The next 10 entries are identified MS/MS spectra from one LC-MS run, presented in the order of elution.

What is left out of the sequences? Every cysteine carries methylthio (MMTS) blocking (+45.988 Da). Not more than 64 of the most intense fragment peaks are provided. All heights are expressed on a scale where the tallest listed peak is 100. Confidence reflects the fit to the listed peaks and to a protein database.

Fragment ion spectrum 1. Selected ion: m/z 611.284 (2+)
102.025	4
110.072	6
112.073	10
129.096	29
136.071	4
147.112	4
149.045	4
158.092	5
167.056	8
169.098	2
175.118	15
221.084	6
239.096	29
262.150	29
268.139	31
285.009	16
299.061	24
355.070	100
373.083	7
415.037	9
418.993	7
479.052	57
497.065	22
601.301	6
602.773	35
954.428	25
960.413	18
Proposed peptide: [Gln->pyro-Glu]-QRPHEAEESR (90%)
Modified residues: cyclisation to pyroglutamate on the N-terminus | Cleavages seen: 3 of 9 | Measured neutral mass: 1220.553 Da
Fragment matches: imm. H (110.072), y1-NH3 (158.092), y1 (175.118), y2 (262.150), b2 (268.139), p-NH3 2+ (602.773), y8 (954.428), b8 (960.413)

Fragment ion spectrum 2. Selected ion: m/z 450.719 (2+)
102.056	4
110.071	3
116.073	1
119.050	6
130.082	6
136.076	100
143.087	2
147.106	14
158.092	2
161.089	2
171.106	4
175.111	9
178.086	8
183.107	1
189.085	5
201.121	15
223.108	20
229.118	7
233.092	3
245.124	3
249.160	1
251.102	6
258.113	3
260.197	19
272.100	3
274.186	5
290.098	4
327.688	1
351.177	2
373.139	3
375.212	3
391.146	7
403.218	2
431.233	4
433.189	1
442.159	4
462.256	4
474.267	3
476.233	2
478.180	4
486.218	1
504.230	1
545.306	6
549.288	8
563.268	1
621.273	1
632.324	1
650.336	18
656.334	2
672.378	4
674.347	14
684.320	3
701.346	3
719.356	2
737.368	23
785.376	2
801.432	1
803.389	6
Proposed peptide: YSTSSDIK (99%)
Modified residues: none | Cleavages seen: 5 of 7 | Measured neutral mass: 899.423 Da
Fragment matches: imm. Y (136.076), a2 (223.108), int(DI) (229.118), b2-H2O (233.092), b2 (251.102), y2 (260.197), int(SSD) (290.098), int(TSSD) (391.146), y4 (462.256), y5 (549.288), y6-H2O (632.324), y6 (650.336), y7-H2O (719.356), y7 (737.368)

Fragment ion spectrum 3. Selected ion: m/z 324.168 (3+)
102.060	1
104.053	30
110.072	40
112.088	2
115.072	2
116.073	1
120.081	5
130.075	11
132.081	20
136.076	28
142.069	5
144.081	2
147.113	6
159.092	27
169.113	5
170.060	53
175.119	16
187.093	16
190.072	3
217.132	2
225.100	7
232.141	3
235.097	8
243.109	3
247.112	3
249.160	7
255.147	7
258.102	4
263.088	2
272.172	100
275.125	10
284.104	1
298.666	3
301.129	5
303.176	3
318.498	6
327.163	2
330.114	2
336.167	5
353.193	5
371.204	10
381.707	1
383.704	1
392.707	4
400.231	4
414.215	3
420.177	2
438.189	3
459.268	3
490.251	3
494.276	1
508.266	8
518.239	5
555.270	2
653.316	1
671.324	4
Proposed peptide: WLYHHSK (99%)
Modified residues: none | Cleavages seen: 5 of 6 | Measured neutral mass: 969.482 Da
Fragment matches: imm. H (110.072), imm. Y (136.076), y1 (147.113), imm. W (159.092), int(HS) (225.100), a2 (272.172), int(HH) (275.125), int(YH) (301.129), y5-H2O 2+ (327.163), y5 2+ (336.167), y3-H2O (353.193), y3 (371.204), y6-H2O 2+ (383.704), y6 2+ (392.707), int(LYH) (414.215), int(YHH) (438.189), y4-H2O (490.251), y4 (508.266), y5-H2O (653.316), y5 (671.324)

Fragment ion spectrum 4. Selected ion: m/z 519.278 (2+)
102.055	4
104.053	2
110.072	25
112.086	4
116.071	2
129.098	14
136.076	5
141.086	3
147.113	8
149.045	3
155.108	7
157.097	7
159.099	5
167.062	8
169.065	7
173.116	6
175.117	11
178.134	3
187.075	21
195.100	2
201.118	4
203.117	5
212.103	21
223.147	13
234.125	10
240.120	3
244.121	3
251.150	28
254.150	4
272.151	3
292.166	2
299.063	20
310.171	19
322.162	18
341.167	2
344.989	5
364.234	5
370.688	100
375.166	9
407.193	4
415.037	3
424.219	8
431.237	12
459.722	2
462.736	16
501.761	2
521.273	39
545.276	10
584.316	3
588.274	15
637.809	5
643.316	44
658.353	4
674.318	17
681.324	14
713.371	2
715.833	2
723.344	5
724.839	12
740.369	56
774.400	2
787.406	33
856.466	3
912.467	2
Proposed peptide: LHLEGQQGR (99%)
Modified residues: none | Cleavages seen: 5 of 8 | Measured neutral mass: 1036.541 Da
Fragment matches: imm. E (102.055), imm. H (110.072), imm. R-NH3 (112.086), y1 (175.117), b2 (251.150), b3 (364.234), y8 2+ (462.736), y5 (545.276), y6 (674.318), y7 (787.406)

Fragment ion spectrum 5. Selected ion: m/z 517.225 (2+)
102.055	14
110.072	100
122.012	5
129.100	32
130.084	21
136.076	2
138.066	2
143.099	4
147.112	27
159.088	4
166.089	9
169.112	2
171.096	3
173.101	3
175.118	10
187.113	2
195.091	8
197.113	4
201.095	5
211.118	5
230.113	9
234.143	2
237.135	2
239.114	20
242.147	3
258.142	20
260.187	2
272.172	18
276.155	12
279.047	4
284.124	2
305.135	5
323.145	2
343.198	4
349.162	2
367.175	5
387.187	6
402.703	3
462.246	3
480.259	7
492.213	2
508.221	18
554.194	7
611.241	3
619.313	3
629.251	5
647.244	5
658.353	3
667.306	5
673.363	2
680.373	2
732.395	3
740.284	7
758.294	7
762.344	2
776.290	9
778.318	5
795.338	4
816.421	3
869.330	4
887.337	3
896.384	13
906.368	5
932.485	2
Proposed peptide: HTQLCEEK (99%)
Modified residues: only the fixed ones | Cleavages seen: 7 of 7 | Measured neutral mass: 1032.435 Da
Fragment matches: imm. E (102.055), imm. H (110.072), y1-NH3 (130.084), y1 (147.112), a2 (211.118), int(TQ) (230.113), b2 (239.114), y2-H2O (258.142), y2 (276.155), int(CE) (279.047), int(TQL) (343.198), b3-H2O (349.162), b3 (367.175), y3-H2O (387.187), b4-H2O (462.246), b4 (480.259), p-H2O 2+ (508.221), y4 (554.194), b5-H2O (611.241), b5 (629.251), b6-H2O (740.284), b6 (758.294), y6-NH3 (778.318), y6 (795.338), b7-H2O (869.330), b7 (887.337), y7 (896.384)

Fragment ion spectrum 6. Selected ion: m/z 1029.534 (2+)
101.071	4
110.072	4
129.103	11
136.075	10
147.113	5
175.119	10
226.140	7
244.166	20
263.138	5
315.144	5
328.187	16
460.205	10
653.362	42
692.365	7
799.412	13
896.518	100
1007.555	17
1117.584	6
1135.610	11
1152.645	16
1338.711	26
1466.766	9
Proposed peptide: LDVYTQWQQPPQTTKPK (90%)
Modified residues: none | Cleavages seen: 7 of 16 | Measured neutral mass: 2057.053 Da
Fragment matches: imm. Q (101.071), y1-H2O (129.103), imm. Y (136.075), y1 (147.113), y2 (244.166), int(VY) (263.138), int(QW) (315.144), b3 (328.187), int(PPQTTK) (653.362), y8 (896.518), y9-NH3 (1007.555), y10-NH3 (1135.610), y10 (1152.645), y11 (1338.711), y12 (1466.766)

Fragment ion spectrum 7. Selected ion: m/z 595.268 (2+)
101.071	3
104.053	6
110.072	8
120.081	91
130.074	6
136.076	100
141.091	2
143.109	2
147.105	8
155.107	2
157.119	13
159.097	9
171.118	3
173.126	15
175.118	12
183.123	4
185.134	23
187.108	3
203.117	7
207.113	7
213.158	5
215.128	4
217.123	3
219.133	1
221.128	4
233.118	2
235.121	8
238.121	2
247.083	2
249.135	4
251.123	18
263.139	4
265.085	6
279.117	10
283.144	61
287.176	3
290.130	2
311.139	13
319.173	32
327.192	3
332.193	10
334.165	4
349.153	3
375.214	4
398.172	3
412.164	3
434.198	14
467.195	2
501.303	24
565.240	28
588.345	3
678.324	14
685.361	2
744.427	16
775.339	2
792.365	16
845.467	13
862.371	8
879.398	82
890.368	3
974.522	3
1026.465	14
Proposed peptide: YFSNLMDSGR (99%)
Modified residues: none | Cleavages seen: 8 of 9 | Measured neutral mass: 1188.521 Da
Fragment matches: imm. M (104.053), imm. F (120.081), imm. Y (136.076), y1 (175.118), a2 (283.144), b2 (311.139), y3 (319.173), int(FSN) (349.153), b3 (398.172), y4 (434.198), y5 (565.240), y6 (678.324), y7-NH3 (775.339), y7 (792.365), y8-NH3 (862.371), y8 (879.398), y9 (1026.465)

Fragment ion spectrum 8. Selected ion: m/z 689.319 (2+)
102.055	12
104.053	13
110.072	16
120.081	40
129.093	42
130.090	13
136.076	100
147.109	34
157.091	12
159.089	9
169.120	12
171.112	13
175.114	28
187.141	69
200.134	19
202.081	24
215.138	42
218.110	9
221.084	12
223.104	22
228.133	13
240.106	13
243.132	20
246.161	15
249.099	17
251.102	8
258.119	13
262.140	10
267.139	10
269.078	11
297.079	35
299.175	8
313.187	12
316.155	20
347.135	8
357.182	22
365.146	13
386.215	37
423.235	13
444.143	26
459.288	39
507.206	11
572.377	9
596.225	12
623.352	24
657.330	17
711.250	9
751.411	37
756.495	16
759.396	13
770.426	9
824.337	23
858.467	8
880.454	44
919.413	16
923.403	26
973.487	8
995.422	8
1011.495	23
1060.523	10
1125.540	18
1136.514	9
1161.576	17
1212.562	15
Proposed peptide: NSGSLCIGVDPNR (90%)
Modified residues: only the fixed ones | Cleavages seen: 5 of 12 | Measured neutral mass: 1376.623 Da
Fragment matches: b2 (202.081), y3 (386.215), y6 (657.330), y7 (770.426), y8 (919.413)

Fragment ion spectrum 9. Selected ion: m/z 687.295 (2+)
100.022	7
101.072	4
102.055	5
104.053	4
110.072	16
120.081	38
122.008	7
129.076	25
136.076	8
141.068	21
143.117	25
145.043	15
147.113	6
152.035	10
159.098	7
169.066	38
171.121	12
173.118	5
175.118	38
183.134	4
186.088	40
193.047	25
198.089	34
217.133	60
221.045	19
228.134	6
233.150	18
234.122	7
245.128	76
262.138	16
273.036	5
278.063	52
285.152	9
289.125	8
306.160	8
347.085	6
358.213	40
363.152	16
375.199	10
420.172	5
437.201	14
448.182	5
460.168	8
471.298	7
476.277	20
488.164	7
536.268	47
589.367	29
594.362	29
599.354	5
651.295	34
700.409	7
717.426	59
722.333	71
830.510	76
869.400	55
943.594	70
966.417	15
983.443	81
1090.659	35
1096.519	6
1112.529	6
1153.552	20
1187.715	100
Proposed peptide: ACGLNFADVMMR (99%)
Modified residues: only the fixed ones | Cleavages seen: 10 of 11 | Measured neutral mass: 1372.575 Da
Fragment matches: imm. M (104.053), imm. F (120.081), y1 (175.118), a2 (193.047), b3 (278.063), y2 (306.160), int(LNF) (375.199), y3-NH3 (420.172), y3 (437.201), int(NFAD) (448.182), b5-NH3 (488.164), y4 (536.268), y5 (651.295), y6 (722.333), y7 (869.400), y8-NH3 (966.417), y8 (983.443), y9 (1096.519), y10 (1153.552)

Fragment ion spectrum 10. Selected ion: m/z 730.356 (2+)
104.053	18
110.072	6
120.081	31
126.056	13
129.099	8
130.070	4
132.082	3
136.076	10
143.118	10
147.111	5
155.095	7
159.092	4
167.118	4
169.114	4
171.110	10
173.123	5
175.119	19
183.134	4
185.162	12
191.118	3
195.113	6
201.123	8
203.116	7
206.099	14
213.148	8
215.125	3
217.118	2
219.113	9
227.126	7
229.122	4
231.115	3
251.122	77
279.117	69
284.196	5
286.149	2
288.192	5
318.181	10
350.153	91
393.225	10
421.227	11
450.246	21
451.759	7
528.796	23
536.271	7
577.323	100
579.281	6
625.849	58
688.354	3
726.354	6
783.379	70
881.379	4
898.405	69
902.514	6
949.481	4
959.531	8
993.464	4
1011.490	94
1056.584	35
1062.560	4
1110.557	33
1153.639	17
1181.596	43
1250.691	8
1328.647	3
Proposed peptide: MFAVIDGFEGFAR (99%)
Modified residues: none | Cleavages seen: 9 of 12 | Measured neutral mass: 1458.697 Da
Fragment matches: imm. M (104.053), imm. F (120.081), y1 (175.119), int(FA-CO) (191.118), int(FA) (219.113), a2 (251.122), b2 (279.117), int(AVI) (284.196), int(FAV) (318.181), b3 (350.153), y3 (393.225), y4 (450.246), y6 (726.354), y7 (783.379), y8-NH3 (881.379), y8 (898.405), y9 (1011.490), y10 (1110.557), y11 (1181.596)

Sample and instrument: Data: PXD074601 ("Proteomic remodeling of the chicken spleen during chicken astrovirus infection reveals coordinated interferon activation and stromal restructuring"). The sample derives from Gallus gallus. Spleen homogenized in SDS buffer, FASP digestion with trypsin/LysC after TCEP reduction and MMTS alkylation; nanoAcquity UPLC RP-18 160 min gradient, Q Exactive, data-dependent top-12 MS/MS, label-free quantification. Sample details: strain: specific-pathogen-free White Leghorn; material: spleen; time: 4 days post-infection. Enzyme used for proteolysis: trypsin. Tandem mass spectra were obtained on Q Exactive.